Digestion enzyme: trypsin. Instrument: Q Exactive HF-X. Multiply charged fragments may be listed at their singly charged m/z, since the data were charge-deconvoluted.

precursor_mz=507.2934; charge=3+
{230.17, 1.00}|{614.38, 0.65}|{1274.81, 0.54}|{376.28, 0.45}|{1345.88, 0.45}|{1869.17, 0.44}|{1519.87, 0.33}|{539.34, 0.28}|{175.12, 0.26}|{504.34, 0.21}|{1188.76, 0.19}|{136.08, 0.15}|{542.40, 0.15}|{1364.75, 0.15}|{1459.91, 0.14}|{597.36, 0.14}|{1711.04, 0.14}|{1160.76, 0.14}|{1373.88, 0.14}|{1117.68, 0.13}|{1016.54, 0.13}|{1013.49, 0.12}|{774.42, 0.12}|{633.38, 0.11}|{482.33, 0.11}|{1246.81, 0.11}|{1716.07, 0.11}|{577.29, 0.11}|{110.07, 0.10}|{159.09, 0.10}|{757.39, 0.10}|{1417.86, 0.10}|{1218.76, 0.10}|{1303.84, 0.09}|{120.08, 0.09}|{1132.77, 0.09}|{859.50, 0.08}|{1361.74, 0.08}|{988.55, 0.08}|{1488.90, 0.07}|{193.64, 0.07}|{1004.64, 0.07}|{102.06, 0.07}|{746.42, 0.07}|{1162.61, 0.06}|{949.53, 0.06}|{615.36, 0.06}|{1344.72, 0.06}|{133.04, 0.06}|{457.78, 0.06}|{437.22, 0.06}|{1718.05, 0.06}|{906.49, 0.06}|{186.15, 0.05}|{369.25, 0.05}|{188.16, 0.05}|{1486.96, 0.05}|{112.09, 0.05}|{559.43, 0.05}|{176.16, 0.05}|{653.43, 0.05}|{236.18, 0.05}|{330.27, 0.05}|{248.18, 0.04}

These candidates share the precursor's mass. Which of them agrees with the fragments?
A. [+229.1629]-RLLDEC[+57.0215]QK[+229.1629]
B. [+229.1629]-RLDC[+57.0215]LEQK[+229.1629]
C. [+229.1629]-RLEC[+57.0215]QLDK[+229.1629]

B
The b and y ion matches total 4 for A, 8 for B and 2 for C.

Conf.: very strong
Peak identities: 102.06 = Imm-E | 112.09 = Imm-R-NH3 | 133.04 = Imm-C(cam) | 193.64 = b1^2+ | 230.17 = intact tag | 376.28 = y1 | 482.33 = b2-NH3 | 504.34 = y2 | 597.36 = b3-NH3 | 614.38 = b3 | 615.36 = y3-H2O | 633.38 = y3 | 746.42 = a4 | 757.39 = b4-NH3 | 774.42 = b4 | 906.49 = y5 | 988.55 = a6 | 1016.54 = b6 | 1519.87 = precursor